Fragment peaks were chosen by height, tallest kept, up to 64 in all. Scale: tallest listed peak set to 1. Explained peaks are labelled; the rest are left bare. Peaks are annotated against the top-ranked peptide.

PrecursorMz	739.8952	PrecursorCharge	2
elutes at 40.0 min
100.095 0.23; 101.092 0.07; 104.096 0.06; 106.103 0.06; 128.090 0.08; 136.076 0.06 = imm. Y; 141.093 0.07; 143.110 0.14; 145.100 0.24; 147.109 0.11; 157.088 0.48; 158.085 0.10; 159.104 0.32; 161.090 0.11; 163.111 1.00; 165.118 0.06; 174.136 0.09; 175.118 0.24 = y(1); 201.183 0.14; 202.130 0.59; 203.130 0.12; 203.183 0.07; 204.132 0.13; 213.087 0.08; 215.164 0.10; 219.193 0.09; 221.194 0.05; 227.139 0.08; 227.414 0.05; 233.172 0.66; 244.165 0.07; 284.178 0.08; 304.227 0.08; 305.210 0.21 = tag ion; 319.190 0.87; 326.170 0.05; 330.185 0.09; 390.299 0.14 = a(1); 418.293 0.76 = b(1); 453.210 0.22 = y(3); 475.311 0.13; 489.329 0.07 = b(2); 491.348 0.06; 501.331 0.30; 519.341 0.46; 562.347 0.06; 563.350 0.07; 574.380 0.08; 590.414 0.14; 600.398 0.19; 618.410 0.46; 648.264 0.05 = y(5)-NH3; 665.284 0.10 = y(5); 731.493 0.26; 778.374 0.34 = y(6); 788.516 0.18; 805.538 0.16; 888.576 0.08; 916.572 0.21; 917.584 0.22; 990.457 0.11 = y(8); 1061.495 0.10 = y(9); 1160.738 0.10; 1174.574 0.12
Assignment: [iTRAQ8plex]-IAPDLPDYDR [98%]
Molecular formula: C59[13C]7H103N16[15N]O21
Bond coverage: 6 of 9
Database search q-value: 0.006
Species: Capra hircus
Order not fixed by the main ion series: P3-D4, P6-D7, Y8-D9

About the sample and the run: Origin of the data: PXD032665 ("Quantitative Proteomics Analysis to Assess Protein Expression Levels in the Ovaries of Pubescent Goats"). The sample originates from Capra hircus. Recorded for this sample: strain: Anhui white goat; material: ovary; itraq mix: prepubertal and pubertal ovaries. The digestion used trypsin. The experiment used Q Exactive HF as its mass spectrometer.